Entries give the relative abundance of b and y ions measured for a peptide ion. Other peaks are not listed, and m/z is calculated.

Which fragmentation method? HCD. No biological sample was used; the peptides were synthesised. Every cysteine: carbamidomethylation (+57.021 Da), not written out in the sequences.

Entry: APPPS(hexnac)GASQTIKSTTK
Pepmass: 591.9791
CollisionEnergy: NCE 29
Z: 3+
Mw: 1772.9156
mz_array: [147.11, 169.10, 248.16, 266.15, 349.21, 436.24, 564.34, 677.42, 754.89, 778.47, 803.42, 851.95]
intensity_array: [200, 4199, 100, 700, 100, 500, 400, 300, 400, 300, 9999, 200]
assignment: ["y(1)", "b(2)", "y(2)", "b(3)", "y(3)", "y(4)", "y(5)", "y(6)", "y(13) 2+", "y(7)", "y(14) 2+", "y(15) 2+"]

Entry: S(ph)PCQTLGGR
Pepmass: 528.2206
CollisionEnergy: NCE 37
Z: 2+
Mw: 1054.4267
mz_array: [175.12, 232.14, 265.06, 289.16, 396.20, 402.25, 425.09, 444.72, 503.29, 631.35, 791.38, 888.44]
intensity_array: [1700, 400, 100, 1899, 300, 1600, 200, 1500, 3300, 9999, 2900, 400]
assignment: ["y(1)", "y(2)", "b(2)", "y(3)", "y(7) 2+", "y(4)", "b(3)", "y(8) 2+", "y(5)", "y(6)", "y(7)", "y(8)"]

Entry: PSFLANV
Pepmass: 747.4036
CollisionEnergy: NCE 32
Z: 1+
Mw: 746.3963
mz_array: [185.09, 232.13, 303.17, 332.16, 416.25, 445.24, 516.28, 563.32, 630.32]
intensity_array: [2800, 1100, 600, 9999, 300, 4399, 3100, 400, 1200]
assignment: ["b(2)", "y(2)", "y(3)", "b(3)", "y(4)", "b(4)", "b(5)", "y(5)", "b(6)"]

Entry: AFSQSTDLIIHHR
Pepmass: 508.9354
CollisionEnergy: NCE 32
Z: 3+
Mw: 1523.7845
mz_array: [175.12, 219.11, 225.12, 281.66, 306.14, 312.18, 338.21, 394.75, 449.24, 452.26, 502.79, 546.30, 562.32, 610.33, 653.85, 675.40, 727.38, 788.49, 903.52, 1004.56, 1091.60]
intensity_array: [2700, 4299, 700, 700, 700, 3701, 500, 1600, 6899, 800, 1600, 6498, 7201, 1200, 9999, 3300, 900, 1800, 1600, 1100, 2800]
assignment: ["y(1)", "b(2)", "y(3) 2+", "y(4) 2+", "b(3)", "y(2)", "y(5) 2+", "y(6) 2+", "y(3)", "y(7) 2+", "y(8) 2+", "y(9) 2+", "y(4)", "y(10) 2+", "y(11) 2+", "y(5)", "y(12) 2+", "y(6)", "y(7)", "y(8)", "y(9)"]

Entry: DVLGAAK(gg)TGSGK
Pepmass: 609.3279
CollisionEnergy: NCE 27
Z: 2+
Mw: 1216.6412
mz_array: [147.11, 204.13, 215.10, 291.17, 328.19, 348.19, 381.71, 385.21, 417.23, 445.74, 449.24, 456.25, 502.28, 527.28, 551.81, 691.37, 762.41, 769.42, 833.45, 870.47, 890.47, 1003.55, 1014.52]
intensity_array: [200, 400, 5097, 300, 1400, 800, 200, 1100, 500, 1600, 1600, 900, 9701, 400, 300, 1899, 3601, 400, 2199, 200, 9999, 3000, 200]
assignment: ["y(1)", "y(2)", "b(2)", "y(3)", "b(3)", "y(4)", "y(7) 2+", "b(4)", "y(8) 2+", "y(9) 2+", "y(5)", "b(5)", "y(10) 2+", "b(6)", "y(11) 2+", "y(6)", "y(7)", "b(7)", "y(8)", "b(8)", "y(9)", "y(10)", "b(10)"]

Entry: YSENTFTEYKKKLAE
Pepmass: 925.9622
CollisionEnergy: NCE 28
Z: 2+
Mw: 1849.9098
mz_array: [148.06, 219.10, 251.10, 332.18, 380.15, 460.28, 494.19, 555.31, 588.37, 595.24, 628.85, 679.37, 716.47, 736.39, 742.30, 760.38, 800.91, 816.92, 844.43, 852.44, 879.53, 972.39, 1008.57, 1109.62, 1135.46, 1256.69, 1357.74, 1391.65, 1471.78, 1519.74]
intensity_array: [500, 600, 1300, 600, 300, 3000, 900, 300, 2199, 1300, 200, 700, 1600, 3601, 500, 4499, 3501, 8798, 3899, 9999, 2099, 400, 1999, 4499, 300, 2600, 1300, 1400, 700, 400]
assignment: ["y(1)", "y(2)", "b(2)", "y(3)", "b(3)", "y(4)", "b(4)", "y(9) 2+", "y(5)", "b(5)", "y(10) 2+", "y(11) 2+", "y(6)", "y(12) 2+", "b(6)", "b(12) 2+", "y(13) 2+", "b(13) 2+", "y(14) 2+", "b(14) 2+", "y(7)", "b(8)", "y(8)", "y(9)", "b(9)", "y(10)", "y(11)", "b(11)", "y(12)", "b(12)"]

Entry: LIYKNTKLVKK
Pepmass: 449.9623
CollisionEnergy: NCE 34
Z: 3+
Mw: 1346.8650
mz_array: [147.11, 227.18, 275.21, 374.28, 390.24, 415.78, 479.82, 487.36, 561.36, 615.46, 617.90, 632.38, 716.50, 830.55, 861.52, 958.64, 1121.70]
intensity_array: [5200, 1999, 2800, 1200, 300, 500, 3701, 2300, 9999, 1000, 3501, 300, 1400, 6401, 500, 1200, 500]
assignment: ["y(1)", "b(2)", "y(2)", "y(3)", "b(3)", "y(7) 2+", "y(8) 2+", "y(4)", "y(9) 2+", "y(5)", "y(10) 2+", "b(5)", "y(6)", "y(7)", "b(7)", "y(8)", "y(9)"]

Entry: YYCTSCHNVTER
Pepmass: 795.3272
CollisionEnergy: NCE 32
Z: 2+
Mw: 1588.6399
mz_array: [175.12, 304.16, 327.13, 405.21, 487.16, 501.72, 504.28, 552.25, 618.32, 632.26, 713.80, 755.38, 915.41, 972.33, 1002.44, 1086.38, 1103.49, 1185.45, 1263.52]
intensity_array: [2888, 889, 3222, 2666, 1555, 1222, 1444, 1999, 5000, 9999, 5444, 4221, 3444, 666, 7333, 889, 8442, 1111, 9223]
assignment: ["y(1)", "y(2)", "b(2)", "y(3)", "b(3)", "y(8) 2+", "y(4)", "y(9) 2+", "y(5)", "y(10) 2+", "y(11) 2+", "y(6)", "y(7)", "b(7)", "y(8)", "b(8)", "y(9)", "b(9)", "y(10)"]

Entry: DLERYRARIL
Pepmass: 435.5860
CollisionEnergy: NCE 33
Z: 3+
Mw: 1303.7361
mz_array: [132.10, 229.12, 245.19, 396.25, 401.29, 417.22, 472.32, 514.26, 538.82]
intensity_array: [7497, 6247, 2500, 8748, 2500, 9999, 7497, 2500, 6247]
assignment: ["y(1)", "b(2)", "y(2)", "y(6) 2+", "y(3)", "b(6) 2+", "y(4)", "b(4)", "y(8) 2+"]

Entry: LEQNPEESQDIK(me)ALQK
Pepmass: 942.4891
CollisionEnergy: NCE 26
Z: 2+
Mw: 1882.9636
mz_array: [243.13, 275.17, 371.19, 459.29, 485.24, 601.40, 700.38, 714.49, 748.86, 757.40, 821.43, 840.37, 869.44, 885.95, 957.57, 1044.60, 1170.49, 1173.65, 1302.69, 1399.74, 1513.79, 1609.81]
intensity_array: [800, 1100, 2400, 900, 4099, 900, 6801, 3300, 700, 4399, 7597, 800, 2300, 2500, 800, 2099, 1000, 1000, 900, 9999, 1200, 700]
assignment: ["b(2)", "y(2)", "b(3)", "y(4)", "b(4)", "y(5)", "y(12) 2+", "y(6)", "b(13) 2+", "y(13) 2+", "y(14) 2+", "b(7)", "b(15) 2+", "y(15) 2+", "y(8)", "y(9)", "b(10)", "y(10)", "y(11)", "y(12)", "y(13)", "b(14)"]

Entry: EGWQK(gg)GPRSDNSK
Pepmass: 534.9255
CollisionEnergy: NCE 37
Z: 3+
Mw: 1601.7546
mz_array: [147.11, 187.07, 234.14, 348.19, 402.20, 430.71, 463.21, 551.78, 570.78, 615.81, 708.85, 737.36, 803.40, 860.42, 1102.56]
intensity_array: [2800, 300, 2700, 2700, 900, 9999, 300, 5800, 400, 1899, 1000, 1200, 1000, 4199, 1000]
assignment: ["y(1)", "b(2)", "y(2)", "y(3)", "y(7) 2+", "y(8) 2+", "y(4)", "y(9) 2+", "b(9) 2+", "y(10) 2+", "y(11) 2+", "y(12) 2+", "y(7)", "y(8)", "y(9)"]

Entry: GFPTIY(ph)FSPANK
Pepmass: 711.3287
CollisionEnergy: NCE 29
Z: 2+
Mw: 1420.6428
mz_array: [147.11, 205.10, 261.16, 429.25, 510.23, 516.28, 560.76, 609.28, 663.35, 682.82, 906.38, 1019.46, 1120.51, 1217.56]
intensity_array: [300, 100, 300, 900, 500, 400, 200, 9999, 600, 100, 1600, 1100, 900, 800]
assignment: ["y(1)", "b(2)", "y(2)", "y(4)", "y(8) 2+", "y(5)", "y(9) 2+", "y(10) 2+", "y(6)", "y(11) 2+", "y(7)", "y(8)", "y(9)", "y(10)"]

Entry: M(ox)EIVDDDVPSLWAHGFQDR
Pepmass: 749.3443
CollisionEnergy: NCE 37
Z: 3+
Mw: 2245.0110
mz_array: [175.12, 277.09, 290.15, 380.18, 390.17, 415.70, 418.20, 489.24, 508.74, 565.27, 604.26, 608.80, 622.29, 657.32, 706.86, 759.35, 821.88, 830.39, 834.32, 841.38, 879.40, 928.93, 933.39, 1016.47, 1129.55, 1216.59, 1313.64, 1412.71]
intensity_array: [3401, 8500, 700, 1600, 9398, 500, 500, 300, 900, 1999, 300, 700, 5898, 5497, 500, 6801, 200, 6601, 300, 200, 300, 200, 200, 5600, 1200, 1800, 9999, 300]
assignment: ["y(1)", "b(2)", "y(2)", "y(6) 2+", "b(3)", "y(7) 2+", "y(3)", "b(4)", "y(8) 2+", "y(4)", "b(5)", "y(10) 2+", "y(5)", "y(11) 2+", "y(12) 2+", "y(6)", "y(14) 2+", "y(7)", "b(7)", "b(15) 2+", "y(15) 2+", "y(16) 2+", "b(8)", "y(8)", "y(9)", "y(10)", "y(11)", "y(12)"]

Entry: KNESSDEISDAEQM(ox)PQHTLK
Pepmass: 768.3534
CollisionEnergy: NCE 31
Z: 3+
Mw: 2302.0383
mz_array: [147.11, 243.15, 260.20, 361.24, 362.21, 372.19, 395.66, 435.73, 452.21, 495.72, 498.30, 499.76, 546.25, 553.24, 588.75, 599.80, 653.28, 661.28, 700.83, 717.30, 723.41, 757.37, 790.32, 790.82, 821.89, 870.45, 903.41, 966.44, 971.91, 990.44, 998.51, 1022.43, 1030.96, 1078.97, 1087.98, 1105.46, 1127.55, 1176.50, 1198.59, 1305.54, 1313.62, 1400.65, 1433.60]
intensity_array: [2812, 625, 1250, 1719, 1250, 1094, 469, 625, 625, 469, 2656, 625, 469, 1094, 937, 781, 625, 2187, 781, 469, 9999, 312, 6249, 312, 469, 2500, 2812, 469, 312, 1562, 1406, 781, 312, 625, 781, 2344, 1094, 1562, 625, 1562, 312, 1094, 625]
assignment: ["y(1)", "b(2)", "y(2)", "y(3)", "y(6) 2+", "b(3)", "b(7) 2+", "y(7) 2+", "b(8) 2+", "b(9) 2+", "y(4)", "y(8) 2+", "b(5)", "b(10) 2+", "b(11) 2+", "y(10) 2+", "b(12) 2+", "b(6)", "y(12) 2+", "b(13) 2+", "y(6)", "y(13) 2+", "b(7)", "b(14) 2+", "y(14) 2+", "y(7)", "b(8)", "y(17) 2+", "b(17) 2+", "b(9)", "y(8)", "b(18) 2+", "y(18) 2+", "b(19) 2+", "y(19) 2+", "b(10)", "y(9)", "b(11)", "y(10)", "b(12)", "y(11)", "y(12)", "b(13)"]